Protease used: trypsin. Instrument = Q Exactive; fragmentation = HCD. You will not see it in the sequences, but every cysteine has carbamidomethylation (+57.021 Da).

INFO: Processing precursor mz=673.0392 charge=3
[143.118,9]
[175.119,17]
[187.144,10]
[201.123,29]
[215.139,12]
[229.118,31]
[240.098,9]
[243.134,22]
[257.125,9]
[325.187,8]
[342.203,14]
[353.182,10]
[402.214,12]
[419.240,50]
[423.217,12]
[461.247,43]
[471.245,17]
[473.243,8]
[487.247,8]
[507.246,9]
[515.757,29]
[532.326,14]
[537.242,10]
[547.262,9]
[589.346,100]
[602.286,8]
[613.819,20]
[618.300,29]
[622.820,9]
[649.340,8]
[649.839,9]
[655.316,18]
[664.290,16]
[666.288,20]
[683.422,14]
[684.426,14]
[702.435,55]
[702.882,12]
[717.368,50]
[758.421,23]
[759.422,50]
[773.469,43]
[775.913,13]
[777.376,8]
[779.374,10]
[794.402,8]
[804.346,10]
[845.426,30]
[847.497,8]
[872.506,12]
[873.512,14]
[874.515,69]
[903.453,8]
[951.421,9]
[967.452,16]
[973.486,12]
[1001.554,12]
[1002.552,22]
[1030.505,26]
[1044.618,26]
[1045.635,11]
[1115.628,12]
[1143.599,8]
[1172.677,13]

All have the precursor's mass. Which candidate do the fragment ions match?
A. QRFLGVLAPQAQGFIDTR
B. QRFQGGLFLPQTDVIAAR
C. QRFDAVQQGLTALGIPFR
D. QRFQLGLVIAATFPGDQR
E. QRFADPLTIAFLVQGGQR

Answer: C
Looking at matched b and y ions, we get 1 for A, 2 for B, 20 for C, 1 for D and 2 for E.

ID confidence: 0.99
Peak assignments:
y(1): 175.119
int LT-CO: 187.144
int LT: 215.139
int QQ: 257.125
y(3)-NH3: 402.214
y(3): 419.240
b(7)²⁺: 423.217
b(8)²⁺: 487.247
b(9)-NH3²⁺: 507.246
b(9)²⁺: 515.757
y(4): 532.326
b(4): 547.262
y(5): 589.346
b(11)-H2O²⁺: 613.819
b(5): 618.300
b(11)²⁺: 622.820
b(12)-H2O²⁺: 649.340
b(12)-H2O²⁺ isotope: 649.839
y(6): 702.435
b(6): 717.368
y(7): 773.469
b(7): 845.426
y(8): 874.515
b(8): 973.486
b(9): 1030.505
y(10): 1044.618
b(10): 1143.599
y(11): 1172.677